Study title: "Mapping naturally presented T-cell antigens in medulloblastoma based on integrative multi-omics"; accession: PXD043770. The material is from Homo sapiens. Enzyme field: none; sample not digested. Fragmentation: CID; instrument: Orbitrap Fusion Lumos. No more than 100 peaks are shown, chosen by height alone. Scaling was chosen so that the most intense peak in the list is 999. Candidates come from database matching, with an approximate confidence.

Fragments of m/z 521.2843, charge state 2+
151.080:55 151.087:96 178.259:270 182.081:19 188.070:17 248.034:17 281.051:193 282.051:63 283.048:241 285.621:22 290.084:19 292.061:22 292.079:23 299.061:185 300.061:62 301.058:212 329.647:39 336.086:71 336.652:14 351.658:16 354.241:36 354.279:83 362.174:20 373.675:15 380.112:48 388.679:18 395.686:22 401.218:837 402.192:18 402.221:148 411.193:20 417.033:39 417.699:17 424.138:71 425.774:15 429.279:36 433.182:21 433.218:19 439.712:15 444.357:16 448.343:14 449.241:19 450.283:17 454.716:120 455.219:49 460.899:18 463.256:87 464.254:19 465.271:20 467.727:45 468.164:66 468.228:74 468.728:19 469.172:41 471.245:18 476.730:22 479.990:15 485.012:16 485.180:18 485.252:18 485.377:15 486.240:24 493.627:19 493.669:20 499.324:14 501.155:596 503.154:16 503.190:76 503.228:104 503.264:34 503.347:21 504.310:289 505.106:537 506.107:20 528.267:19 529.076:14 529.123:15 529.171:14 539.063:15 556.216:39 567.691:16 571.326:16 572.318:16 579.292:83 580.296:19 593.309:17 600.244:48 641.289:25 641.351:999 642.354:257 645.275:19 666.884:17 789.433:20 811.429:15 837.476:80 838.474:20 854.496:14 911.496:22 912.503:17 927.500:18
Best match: IEDLGLPVW 90%
Modified residues: none
Calculated mass: 1040.5542 Da
Matched intensity: 32%
Backbone bonds with an ion: 4 of 8
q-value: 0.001
Protein's organism: Homo sapiens
Order not fixed by the main ion series: I1-L4, P7-V8
Fragment annotation: 641.351 (b(6)); 401.218 (y(3)); 642.354 (b(6)+i); 402.221 (y(3)+i); 837.476 (b(8)); 838.474 (b(8)+i); 528.267 (b(5)); 471.245 (b(4)); 571.326 (y(5))